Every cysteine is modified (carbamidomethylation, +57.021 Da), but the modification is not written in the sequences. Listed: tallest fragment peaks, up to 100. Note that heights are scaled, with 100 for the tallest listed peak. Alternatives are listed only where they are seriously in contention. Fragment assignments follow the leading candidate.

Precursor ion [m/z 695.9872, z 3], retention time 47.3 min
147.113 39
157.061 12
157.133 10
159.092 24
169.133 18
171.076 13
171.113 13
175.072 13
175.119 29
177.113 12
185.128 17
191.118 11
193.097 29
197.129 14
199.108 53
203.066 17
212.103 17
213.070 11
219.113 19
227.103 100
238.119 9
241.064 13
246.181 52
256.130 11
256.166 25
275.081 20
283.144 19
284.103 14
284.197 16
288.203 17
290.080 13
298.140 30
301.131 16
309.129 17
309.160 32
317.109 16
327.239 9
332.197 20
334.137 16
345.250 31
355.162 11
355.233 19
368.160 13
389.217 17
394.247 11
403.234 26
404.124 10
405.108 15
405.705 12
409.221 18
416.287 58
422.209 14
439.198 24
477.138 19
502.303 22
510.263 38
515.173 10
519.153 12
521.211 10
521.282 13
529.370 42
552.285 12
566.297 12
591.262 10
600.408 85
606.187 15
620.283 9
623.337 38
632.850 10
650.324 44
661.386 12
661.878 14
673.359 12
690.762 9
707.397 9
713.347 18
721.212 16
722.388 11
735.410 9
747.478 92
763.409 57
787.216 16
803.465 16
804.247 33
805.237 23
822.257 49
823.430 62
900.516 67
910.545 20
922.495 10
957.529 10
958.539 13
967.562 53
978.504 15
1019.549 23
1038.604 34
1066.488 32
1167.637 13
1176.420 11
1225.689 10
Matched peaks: 147.113 y1+; 175.072 a2+; 203.066 b2+; 246.181 y2+; 256.166 internal-AIA; 284.197 internal-IAV; 298.140 internal-PEA; 317.109 b3+; 327.239 y3-H2O+; 332.197 internal-FAI; 345.250 y3+; 355.162 internal-PEAG; 355.233 internal-AIAV; 368.160 internal-GYF; 403.234 internal-FAIA; 404.124 internal-NCE; 405.108 internal-CED; 416.287 y4+; 439.198 internal-AGYF; 477.138 b4+; 519.153 internal-DNCE; 529.370 y5+; 600.408 y6+; 606.187 b5+; 632.850 y12++; 721.212 b6+; 747.478 y7+; 804.247 b7-H2O+; 805.237 b7-NH3+; 822.257 b7+; 910.545 y8+; 967.562 y9+; 1038.604 y10+; 1167.637 y11+; 1176.420 b11+
Likeliest peptide: SDNCEDTPEAGYFAIAVVK
Confidence: 99%
Competing matches: -
Elemental formula: C90H136N22O33S | Theoretical neutral mass: 2084.9361 Da | Precursor error: +1.8 ppm | Share of listed intensity explained: 42% | Species: Homo sapiens

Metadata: The material is from Homo sapiens. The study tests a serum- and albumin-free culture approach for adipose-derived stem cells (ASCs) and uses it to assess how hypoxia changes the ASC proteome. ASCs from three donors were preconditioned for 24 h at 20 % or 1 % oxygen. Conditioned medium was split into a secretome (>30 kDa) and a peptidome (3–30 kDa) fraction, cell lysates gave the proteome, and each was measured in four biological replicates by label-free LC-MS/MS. Sample conditions: strain: primary adipose-derived stem cells; medium: StemPro E8 serum- and albumin-free medium; time: 24 h preconditioning; method: nanoUPLC C18 reversed phase, Q Exactive Plus, positive mode, label-free. The protein sample was treated with trypsin for digestion. Fragmentation mode: HCD.